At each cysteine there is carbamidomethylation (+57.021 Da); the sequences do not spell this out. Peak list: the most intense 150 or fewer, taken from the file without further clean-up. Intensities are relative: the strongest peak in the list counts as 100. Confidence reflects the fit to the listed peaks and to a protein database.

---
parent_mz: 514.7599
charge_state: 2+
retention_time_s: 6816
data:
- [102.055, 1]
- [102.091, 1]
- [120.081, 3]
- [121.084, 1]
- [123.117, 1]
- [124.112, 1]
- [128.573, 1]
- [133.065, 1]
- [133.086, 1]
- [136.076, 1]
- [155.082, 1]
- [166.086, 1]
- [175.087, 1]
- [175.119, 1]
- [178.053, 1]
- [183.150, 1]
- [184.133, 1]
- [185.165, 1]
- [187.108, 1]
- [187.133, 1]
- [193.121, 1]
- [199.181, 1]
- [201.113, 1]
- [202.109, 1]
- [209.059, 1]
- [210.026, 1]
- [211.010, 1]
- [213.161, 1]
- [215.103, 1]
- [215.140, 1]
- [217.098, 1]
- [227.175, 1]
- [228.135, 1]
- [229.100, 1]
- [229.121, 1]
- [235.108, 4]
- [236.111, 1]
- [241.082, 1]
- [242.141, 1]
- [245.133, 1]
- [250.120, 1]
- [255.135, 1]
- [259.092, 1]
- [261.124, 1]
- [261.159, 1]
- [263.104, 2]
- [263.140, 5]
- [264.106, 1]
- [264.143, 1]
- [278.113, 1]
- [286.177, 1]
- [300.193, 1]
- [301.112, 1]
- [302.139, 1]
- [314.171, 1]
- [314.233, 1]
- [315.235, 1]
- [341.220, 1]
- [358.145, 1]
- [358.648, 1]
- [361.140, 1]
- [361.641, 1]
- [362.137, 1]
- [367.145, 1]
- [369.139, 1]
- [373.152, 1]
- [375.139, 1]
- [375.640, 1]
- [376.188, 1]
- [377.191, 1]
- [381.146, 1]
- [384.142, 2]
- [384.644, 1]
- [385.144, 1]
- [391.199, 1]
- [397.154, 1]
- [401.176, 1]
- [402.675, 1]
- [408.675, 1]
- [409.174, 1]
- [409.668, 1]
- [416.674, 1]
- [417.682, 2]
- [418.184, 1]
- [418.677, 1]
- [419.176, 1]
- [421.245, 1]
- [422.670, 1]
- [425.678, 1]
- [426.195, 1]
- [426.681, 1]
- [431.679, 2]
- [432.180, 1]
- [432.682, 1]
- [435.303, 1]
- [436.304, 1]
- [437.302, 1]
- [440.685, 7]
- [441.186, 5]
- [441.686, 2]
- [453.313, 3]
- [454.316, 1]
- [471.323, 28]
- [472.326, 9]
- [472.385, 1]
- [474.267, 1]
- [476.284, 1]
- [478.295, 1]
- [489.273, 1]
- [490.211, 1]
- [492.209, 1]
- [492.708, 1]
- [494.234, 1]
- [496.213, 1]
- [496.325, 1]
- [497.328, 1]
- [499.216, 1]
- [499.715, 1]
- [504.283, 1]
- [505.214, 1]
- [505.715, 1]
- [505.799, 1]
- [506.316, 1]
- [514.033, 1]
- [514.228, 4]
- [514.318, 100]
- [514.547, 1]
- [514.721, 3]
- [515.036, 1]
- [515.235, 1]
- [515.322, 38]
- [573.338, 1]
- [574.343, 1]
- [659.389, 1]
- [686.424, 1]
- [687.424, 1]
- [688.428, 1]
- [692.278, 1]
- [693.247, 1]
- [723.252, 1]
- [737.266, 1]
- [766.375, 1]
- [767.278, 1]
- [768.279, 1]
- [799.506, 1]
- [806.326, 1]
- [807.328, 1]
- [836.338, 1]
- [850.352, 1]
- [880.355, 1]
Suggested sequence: DFLLNYPF
ID confidence: weak, 55%
Also possible: nothing close
Precursor neutral mass: 1027.505 Da
Assignments: y1 at 166.086, y2 at 263.140, b2 at 263.104, b3 at 376.188, b4 at 489.273, b6 at 766.375, a2 at 235.108, int. LLN at 341.220, int. LNY at 391.199, int. LLNY at 504.283, imm(F) at 120.081, imm(Y) at 136.076, imm(F) isotope at 121.084, a2 isotope at 236.111, b2 isotope at 264.106, y2 isotope at 264.143, b3 isotope at 377.191

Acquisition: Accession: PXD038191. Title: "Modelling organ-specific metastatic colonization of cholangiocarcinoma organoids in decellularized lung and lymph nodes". The sample was taken from Homo sapiens. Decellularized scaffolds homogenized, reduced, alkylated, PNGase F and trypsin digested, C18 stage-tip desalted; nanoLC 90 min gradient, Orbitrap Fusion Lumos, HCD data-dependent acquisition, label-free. The sample: material: decellularized lung tissue. enzyme=trypsin. Recorded with HCD fragmentation (instrument: Orbitrap Fusion Lumos).